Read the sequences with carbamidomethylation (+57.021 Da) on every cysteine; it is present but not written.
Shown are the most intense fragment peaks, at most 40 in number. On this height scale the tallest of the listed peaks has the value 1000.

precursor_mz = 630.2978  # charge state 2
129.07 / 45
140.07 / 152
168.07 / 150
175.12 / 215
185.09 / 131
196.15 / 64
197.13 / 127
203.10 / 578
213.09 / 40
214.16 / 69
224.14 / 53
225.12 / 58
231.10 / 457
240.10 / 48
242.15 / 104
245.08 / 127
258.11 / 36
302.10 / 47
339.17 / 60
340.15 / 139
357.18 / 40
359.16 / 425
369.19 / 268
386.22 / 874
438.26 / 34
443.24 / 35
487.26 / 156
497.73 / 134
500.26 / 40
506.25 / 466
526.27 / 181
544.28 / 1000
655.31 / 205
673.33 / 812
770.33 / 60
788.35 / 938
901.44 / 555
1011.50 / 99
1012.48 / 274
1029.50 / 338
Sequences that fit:
1. TEQLDEGTPNR, 99%
Theoretical neutral mass: 1258.5790 Da
Mass error: +1.7 ppm
Matched intensity: 87%
Cleavages seen: 8 of 10
Organism: Homo sapiens
Stretches of unproven order: T1-E2, P9-N10
Peak identities: y5 (544.28); y7 (788.35); y3 (386.22); y6 (673.33); a2 (203.10); y8 (901.44); y9-H2O²⁺ (506.25); b2 (231.10); b3 (359.16); y9 (1029.50); y9-NH3 (1012.48); y3-NH3 (369.19); y1 (175.12); y6-H2O (655.31); y5-H2O (526.27); y4 (487.26); int(DE) (245.08); int(QL) (242.15); y9-H2O (1011.50); int(QL-CO) (214.16); int(EQ-H2O) (240.10); int(DEG) (302.10); b2-H2O (213.09); int(QLD) (357.18); int(EQ) (258.11)

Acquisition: The sample was sourced from Homo sapiens. Fragment ions were generated by HCD.